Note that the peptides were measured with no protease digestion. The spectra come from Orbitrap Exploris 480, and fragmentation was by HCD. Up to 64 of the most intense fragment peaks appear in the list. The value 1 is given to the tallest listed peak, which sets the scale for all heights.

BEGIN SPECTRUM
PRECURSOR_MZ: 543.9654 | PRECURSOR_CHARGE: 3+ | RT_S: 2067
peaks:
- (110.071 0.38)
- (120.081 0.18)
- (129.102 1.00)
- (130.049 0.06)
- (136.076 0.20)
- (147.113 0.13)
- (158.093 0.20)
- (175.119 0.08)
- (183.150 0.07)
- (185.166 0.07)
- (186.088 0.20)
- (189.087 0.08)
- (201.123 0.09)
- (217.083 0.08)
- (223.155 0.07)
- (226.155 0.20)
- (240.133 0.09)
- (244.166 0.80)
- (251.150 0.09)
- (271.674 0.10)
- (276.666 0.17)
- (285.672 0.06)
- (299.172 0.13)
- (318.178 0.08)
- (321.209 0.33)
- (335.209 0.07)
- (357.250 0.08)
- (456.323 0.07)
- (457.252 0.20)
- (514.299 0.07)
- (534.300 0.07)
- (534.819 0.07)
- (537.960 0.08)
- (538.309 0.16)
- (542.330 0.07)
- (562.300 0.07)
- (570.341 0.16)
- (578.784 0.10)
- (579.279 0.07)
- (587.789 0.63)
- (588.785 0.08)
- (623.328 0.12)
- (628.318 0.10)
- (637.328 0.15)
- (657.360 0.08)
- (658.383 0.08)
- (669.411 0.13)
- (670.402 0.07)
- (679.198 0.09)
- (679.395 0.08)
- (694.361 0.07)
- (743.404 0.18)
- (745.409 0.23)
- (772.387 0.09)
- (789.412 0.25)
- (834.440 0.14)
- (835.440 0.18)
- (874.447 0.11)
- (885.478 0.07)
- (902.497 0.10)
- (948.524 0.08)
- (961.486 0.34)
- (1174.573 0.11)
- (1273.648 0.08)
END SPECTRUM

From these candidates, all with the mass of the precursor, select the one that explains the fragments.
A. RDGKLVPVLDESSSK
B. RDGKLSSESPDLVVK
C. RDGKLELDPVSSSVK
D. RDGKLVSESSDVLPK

Option D. How many b and y ions match? 7 for A, 6 for B, 5 for C and 18 for D.

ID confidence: 99%
Peak assignments: 129.102 (y1-H2O) | 147.113 (y1) | 189.087 (int(SE-CO)) | 217.083 (int(SE)) | 226.155 (y2-H2O) | 244.166 (y2) | 276.666 (b5-H2O++) | 285.672 (b5++) | 335.209 (b6++) | 357.250 (y3) | 456.323 (y4) | 457.252 (b4) | 537.960 (prec-H2O+++) | 570.341 (b5) | 578.784 (b11-H2O++) | 579.279 (b11-NH3++) | 587.789 (b11++) | 628.318 (b12-H2O++) | 637.328 (b12++) | 658.383 (y6) | 669.411 (b6) | 745.409 (y7) | 874.447 (y8) | 885.478 (b8) | 961.486 (y9) | 1174.573 (b11) | 1273.648 (b12)